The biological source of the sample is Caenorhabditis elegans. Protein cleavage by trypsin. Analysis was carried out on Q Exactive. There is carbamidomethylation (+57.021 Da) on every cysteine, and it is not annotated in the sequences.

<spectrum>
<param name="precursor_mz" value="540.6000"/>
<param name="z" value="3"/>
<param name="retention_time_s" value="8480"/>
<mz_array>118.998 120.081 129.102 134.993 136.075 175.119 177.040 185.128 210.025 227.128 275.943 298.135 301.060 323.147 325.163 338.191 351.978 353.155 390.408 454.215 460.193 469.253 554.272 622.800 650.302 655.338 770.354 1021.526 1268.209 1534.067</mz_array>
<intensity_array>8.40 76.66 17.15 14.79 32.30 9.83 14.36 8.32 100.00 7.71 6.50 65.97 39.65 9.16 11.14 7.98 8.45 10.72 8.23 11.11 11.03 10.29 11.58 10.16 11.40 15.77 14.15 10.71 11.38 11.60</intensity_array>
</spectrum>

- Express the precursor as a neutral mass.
  The m/z less the proton mass (1.00728), all multiplied by 3, is 1618.778 Da.

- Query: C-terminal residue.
  Residue: arginine (R).

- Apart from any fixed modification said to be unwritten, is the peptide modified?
  Nope.

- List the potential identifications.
  FDLHSIHDWFFR (99%)

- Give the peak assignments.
  y(1) 175.119
y(3) 469.253
y(4) 655.338
y(5) 770.354
y(6)^2 454.215
y(8)^2 554.272
y(9)^2 622.800
imm F 120.081

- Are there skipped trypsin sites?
  Count: 0.

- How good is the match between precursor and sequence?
  The expected m/z is 540.5966, making the error +6.2 ppm.

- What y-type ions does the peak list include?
  y1, y3, y4, y5, y6, y8 and y9.